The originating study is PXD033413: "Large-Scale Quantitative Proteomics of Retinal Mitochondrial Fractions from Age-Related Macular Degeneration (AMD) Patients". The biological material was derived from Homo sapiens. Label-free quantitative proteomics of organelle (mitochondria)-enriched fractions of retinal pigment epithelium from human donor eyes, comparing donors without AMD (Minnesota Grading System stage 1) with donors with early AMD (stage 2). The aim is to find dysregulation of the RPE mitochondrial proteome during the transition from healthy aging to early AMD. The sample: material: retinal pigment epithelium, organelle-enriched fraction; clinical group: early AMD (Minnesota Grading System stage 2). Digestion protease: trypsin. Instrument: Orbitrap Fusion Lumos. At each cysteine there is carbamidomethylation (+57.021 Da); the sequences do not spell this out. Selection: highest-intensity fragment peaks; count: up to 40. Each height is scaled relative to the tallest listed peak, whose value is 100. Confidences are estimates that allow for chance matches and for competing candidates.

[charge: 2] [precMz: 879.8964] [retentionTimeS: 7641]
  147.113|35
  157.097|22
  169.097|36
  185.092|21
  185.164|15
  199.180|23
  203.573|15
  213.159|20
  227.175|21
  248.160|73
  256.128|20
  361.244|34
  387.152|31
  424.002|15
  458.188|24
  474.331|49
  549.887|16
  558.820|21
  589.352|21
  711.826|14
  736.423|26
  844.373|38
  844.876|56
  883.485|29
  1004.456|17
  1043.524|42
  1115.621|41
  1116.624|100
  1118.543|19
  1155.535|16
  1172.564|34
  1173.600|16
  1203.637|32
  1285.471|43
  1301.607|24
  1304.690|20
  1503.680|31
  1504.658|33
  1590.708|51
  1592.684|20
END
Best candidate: APSSDEECFFDLLTK - confident
PTMs: only the fixed ones | Elemental formula: C77H115N17O28S | Calculated mass: 1757.7818 Da | Mass error: -2.0 ppm | Backbone bonds with an ion: 13 of 14 | Source protein: G-protein-signaling modulator 1 (GPSM1, Q86YR5) | Position in protein: 490-504 | Taxon: Homo sapiens | Precursor neutral mass: 1757.778 Da
Matched peaks: 248.160 (y2), 844.876 (y14^2 13C), 1590.708 (y13), 474.331 (y4), 1285.471 (b11), 1043.524 (y8), 844.373 (y14^2), 169.097 (b2), 147.113 (y1), 361.244 (y3), 1172.564 (y9), 387.152 (internal PSSD), 883.485 (y7), 736.423 (y6), 1301.607 (y10), 458.188 (b5), 199.180 (internal LL-CO), 157.097 (internal PS-CO), 227.175 (internal LL), 185.092 (internal PS), 589.352 (y5), 256.128 (b3), 1155.535 (y9-NH3)